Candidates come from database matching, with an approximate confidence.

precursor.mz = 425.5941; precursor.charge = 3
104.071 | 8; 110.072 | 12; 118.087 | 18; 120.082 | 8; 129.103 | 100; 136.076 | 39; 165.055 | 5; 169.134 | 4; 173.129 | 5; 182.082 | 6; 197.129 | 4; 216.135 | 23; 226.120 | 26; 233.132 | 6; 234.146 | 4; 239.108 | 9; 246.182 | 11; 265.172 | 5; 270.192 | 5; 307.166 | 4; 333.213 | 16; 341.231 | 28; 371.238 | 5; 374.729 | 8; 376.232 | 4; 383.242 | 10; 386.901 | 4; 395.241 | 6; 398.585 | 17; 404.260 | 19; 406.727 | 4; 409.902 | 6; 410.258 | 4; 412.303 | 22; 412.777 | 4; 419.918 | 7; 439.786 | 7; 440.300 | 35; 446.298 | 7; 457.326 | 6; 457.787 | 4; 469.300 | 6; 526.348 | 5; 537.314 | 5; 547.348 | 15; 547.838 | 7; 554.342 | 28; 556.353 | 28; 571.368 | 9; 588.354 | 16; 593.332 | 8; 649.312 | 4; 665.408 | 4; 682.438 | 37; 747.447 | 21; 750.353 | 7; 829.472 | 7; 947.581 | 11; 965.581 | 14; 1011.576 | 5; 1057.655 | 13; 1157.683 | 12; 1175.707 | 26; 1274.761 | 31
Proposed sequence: RLAVNKM(+15.99)ISKV
How sure: 99%
Formula: C55H103N17O15S
Mass error: +5.0 ppm
Intensity explained: 37%
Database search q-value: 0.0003
From protein: Coatomer subunit gamma-1 (COPG1, Q9Y678)
Organism: Homo sapiens
Observed mass: 1273.760 Da
Residues the ladder does not order: R1-L2
Peak assignments:
- b6, 682.44
- b4, 440.30
- prec, 1274.76
- b5, 554.34
- b3, 341.23
- a4, 412.30
- prec-CH4SO+++, 404.26
- y1, 118.09
- y3, 333.21
- b10, 1157.68
- y2, 246.18
- y5, 593.33
- prec-NH3+++, 419.92
- b7, 829.47
- y4, 446.30
- a5, 526.35
- b9-H2O, 1011.58
- b2, 270.19
- b5-NH3, 537.31
- b6-NH3, 665.41
- b7-NH3++, 406.73

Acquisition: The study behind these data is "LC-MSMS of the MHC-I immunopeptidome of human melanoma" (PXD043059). The origin of the sample is Homo sapiens. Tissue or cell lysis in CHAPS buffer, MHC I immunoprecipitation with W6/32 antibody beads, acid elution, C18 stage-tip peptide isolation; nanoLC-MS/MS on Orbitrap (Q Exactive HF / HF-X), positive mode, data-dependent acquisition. Undigested sample; no protease applied.